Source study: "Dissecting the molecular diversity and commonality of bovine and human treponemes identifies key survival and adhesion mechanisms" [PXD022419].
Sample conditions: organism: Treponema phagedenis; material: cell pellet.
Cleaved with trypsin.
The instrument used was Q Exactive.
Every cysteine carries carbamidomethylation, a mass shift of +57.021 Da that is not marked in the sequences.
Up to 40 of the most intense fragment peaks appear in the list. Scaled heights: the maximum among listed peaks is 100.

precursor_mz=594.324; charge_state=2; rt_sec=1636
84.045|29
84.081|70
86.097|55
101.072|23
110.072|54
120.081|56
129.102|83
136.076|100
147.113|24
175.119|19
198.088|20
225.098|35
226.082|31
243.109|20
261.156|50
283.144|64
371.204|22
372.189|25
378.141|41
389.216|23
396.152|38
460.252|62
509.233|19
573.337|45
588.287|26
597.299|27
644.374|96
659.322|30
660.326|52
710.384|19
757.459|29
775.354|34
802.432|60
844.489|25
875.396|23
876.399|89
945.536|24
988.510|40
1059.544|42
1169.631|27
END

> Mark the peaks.
147.11	y1 +K
261.16	y2 +N
389.22	y3 +Q
460.25	y4 +A
573.34	y5 +L
644.37	y6 +A
757.46	y7 +I
844.49	y8 +S
945.54	y9 +T
243.11	b2 +QN
129.10	y1-H2O
371.20	y3-H2O
372.19	y3-NH3
225.10	b2-H2O
226.08	b2-NH3
597.30	b6-H2O
710.38	b7-H2O
101.07	a1
84.05	imm Q-NH3
84.08	imm K-NH3
86.10	imm L/I

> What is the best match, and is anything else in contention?
QNTSIALAQNK (99%)

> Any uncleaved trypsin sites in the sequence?
No site was missed.

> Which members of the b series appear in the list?
b2.

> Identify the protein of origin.
Uncharacterized protein (TPHV1_30062, A0A0B7GX59, Treponema phagedenis), residues 167 to 177; it is shared, with other genes numbering 1.

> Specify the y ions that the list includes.
y1, y2, y3, y4, y5, y6, y7, y8 and y9.